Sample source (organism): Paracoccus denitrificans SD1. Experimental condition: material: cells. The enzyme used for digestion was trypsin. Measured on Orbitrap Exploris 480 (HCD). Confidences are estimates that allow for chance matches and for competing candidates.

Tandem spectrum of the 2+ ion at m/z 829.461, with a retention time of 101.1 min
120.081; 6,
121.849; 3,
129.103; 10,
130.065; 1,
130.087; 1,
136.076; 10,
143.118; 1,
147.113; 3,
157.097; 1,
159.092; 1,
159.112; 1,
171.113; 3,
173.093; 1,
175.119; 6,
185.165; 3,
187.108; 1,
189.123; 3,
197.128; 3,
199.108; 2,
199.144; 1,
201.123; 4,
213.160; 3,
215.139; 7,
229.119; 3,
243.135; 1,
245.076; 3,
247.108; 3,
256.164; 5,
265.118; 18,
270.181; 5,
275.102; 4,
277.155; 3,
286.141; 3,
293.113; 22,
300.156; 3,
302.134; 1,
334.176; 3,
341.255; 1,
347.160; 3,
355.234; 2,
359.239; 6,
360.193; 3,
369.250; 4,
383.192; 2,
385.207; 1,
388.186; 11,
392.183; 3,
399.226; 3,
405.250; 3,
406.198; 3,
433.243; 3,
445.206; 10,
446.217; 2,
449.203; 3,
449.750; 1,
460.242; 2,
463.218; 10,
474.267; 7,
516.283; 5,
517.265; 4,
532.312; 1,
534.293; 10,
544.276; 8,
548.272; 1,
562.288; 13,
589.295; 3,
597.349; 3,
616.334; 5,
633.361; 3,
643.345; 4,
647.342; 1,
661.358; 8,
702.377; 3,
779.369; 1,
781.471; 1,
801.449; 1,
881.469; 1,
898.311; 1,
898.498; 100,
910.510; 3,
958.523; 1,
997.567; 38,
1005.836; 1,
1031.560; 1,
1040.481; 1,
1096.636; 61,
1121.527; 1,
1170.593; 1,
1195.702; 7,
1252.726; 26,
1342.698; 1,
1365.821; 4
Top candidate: EYLGVVVPVIDDLAR
Probability: 99%
Matched intensity: 82%
Bond coverage: 12 of 14
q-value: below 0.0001
Protein match: DNA alkylation repair protein (Pden_2256, A1B4A4)
Taxon: Paracoccus denitrificans
Measured neutral mass: 1656.907 Da
Stretches of unproven order: E1-Y2, L13-A14
Fragment ions:
898.498  y8
1096.636  y10
997.567  y9
1252.726  y12
293.113  b2
265.118  a2
562.288  b5
388.186  b3-H2O
463.218  b4
445.206  b4-H2O
136.076  immonium Y
534.293  a5
129.103  GV-CO internal
544.276  b5-H2O
661.358  b6
1195.702  y11
474.267  y4
175.119  y1
359.239  y3
270.181  LGV internal
256.164  GVV internal
1365.821  y13
201.123  ID-CO internal
369.250  LGVV internal
275.102  b2-H2O
643.345  b6-H2O
229.119  ID internal
589.295  y5
197.128  VP internal
406.198  b3
633.361  a6
433.243  YLGV internal
185.165  VI-CO internal
171.113  LG internal
277.155  YL internal
334.176  YLG internal
300.156  DLA internal
213.160  VI internal
702.377  y6
355.234  GVVV internal
199.144  VV internal
449.750  y8²⁺
143.118  LG-CO internal
157.097  GV internal
801.449  y7
881.469  y8-NH3